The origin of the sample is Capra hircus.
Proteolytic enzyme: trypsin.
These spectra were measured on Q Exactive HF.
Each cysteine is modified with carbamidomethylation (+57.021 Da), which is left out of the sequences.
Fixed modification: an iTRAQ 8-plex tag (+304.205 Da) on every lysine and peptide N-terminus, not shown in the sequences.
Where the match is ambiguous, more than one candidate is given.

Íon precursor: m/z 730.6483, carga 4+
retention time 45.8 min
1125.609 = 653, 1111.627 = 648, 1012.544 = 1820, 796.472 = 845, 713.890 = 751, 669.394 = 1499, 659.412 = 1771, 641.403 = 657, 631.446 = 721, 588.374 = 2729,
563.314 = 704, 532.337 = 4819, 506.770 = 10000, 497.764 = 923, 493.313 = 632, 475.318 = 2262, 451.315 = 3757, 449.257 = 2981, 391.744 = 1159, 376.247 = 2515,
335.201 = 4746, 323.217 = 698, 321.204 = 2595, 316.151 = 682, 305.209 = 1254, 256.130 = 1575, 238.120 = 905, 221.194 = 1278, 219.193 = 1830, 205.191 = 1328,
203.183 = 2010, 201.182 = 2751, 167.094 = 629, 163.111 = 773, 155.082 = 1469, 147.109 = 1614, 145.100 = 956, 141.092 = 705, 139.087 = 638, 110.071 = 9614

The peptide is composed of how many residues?
22 residues.

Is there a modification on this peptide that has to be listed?
No.

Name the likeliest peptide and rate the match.
AVGHLDDLPGTLSDLSDLHAHK
Conf.: near certain, 99%
Competing matches: none

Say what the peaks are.
- 110.071: immonium H
- 155.082: internal PG
- 238.120: internal PGT-H2O
- 256.130: internal PGT
- 305.209: cleaved tag
- 316.151: internal LSD
- 335.201: b(4)++
- 376.247: b(1)
- 391.744: b(5)++
- 449.257: b(6)++
- 451.315: y(1)
- 475.318: b(2)
- 497.764: b(7)-H2O++
- 506.770: b(7)++
- 532.337: b(3)
- 563.314: b(8)++
- 588.374: y(2)
- 641.403: y(3)-H2O
- 659.412: y(3)
- 669.394: b(4)
- 713.890: y(10)++
- 796.472: y(4)
- 1012.544: b(7)
- 1111.627: y(7)
- 1125.609: b(8)

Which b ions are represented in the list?
b1, b2, b3, b4, b5, b6, b7 and b8.